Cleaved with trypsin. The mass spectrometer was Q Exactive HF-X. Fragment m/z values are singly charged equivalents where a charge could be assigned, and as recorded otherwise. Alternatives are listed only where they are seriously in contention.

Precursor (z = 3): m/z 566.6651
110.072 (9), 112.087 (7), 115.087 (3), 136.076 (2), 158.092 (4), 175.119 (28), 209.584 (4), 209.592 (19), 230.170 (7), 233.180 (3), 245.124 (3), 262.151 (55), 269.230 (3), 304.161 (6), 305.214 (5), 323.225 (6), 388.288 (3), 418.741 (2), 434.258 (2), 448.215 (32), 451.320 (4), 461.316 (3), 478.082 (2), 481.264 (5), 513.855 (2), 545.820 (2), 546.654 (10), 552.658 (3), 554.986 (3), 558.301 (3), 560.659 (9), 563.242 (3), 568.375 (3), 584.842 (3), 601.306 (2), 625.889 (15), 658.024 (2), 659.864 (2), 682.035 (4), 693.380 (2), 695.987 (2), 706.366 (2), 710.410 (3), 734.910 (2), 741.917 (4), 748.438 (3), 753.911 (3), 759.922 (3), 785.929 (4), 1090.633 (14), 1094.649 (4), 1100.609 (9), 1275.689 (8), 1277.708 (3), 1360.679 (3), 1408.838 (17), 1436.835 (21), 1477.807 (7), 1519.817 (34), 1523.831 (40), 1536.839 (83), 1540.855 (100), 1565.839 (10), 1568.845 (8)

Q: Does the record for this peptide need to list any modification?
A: Modified: yes (a TMTpro tag on the N-terminus and a TMTpro tag on K2).

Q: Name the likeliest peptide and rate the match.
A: (tmtpro)-RK(tmtpro)LEDGESR
How sure: very likely

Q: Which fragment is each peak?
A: y(1) (175.119), y(2) (262.151), y(4) (448.215), y(5) (563.242), b(1) (461.316), b(4)++ (568.375), b(5)++ (625.889), b(7) (1436.835), y(1)-NH3 (158.092), y(2)-NH3 (245.124), b(7)-NH3++ (710.410), a(7) (1408.838), precursor-H2O+++ (560.659), immonium R-NH3 (112.087), intact tag (305.214)